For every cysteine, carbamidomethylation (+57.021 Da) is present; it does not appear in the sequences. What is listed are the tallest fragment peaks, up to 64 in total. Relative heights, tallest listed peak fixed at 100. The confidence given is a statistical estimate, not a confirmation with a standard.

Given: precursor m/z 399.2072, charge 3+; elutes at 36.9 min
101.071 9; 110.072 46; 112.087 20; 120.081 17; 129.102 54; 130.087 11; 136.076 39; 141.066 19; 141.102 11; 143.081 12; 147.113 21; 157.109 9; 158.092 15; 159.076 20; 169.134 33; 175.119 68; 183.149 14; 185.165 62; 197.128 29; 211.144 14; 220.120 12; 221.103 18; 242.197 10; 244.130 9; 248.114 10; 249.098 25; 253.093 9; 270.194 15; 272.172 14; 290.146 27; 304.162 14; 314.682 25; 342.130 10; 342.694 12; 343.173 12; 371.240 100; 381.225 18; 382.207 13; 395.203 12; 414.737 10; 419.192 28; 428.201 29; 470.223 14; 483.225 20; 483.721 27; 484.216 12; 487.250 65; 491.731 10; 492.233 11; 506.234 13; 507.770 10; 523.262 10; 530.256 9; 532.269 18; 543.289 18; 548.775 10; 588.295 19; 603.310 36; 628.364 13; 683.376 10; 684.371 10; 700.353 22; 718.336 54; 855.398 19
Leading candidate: VIQHN(+0.98)ALEDR
Assignment confidence: 0.99
PTMs: deamidation on N5; Chemical formula: C50H82N16O18; Calculated mass: 1194.5993 Da; Intensity explained: 37%; Bonds covered: 9 of 9; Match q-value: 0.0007; Observed mass: 1194.600 Da; Residues the ladder does not order: none
Fragment ions:
101.07 → Imm-Q
110.07 → Imm-H
112.09 → Imm-R-NH3
157.11 → y1-H2O+
158.09 → y1-NH3+
175.12 → y1+
185.17 → a2+
290.15 → y2+
419.19 → y3+
428.20 → y7++
483.23 → y8-H2O++
483.72 → y8-NH3++
492.23 → y8++
532.27 → y4+
548.78 → y9++
603.31 → y5+
718.34 → y6+
855.40 → y7+

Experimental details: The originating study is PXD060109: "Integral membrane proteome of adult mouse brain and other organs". Derived from Mus musculus. Sample conditions: genotype: wild type; material: heart; extract: integral membrane fraction (carbonate-extracted); time: adult. enzyme=trypsin.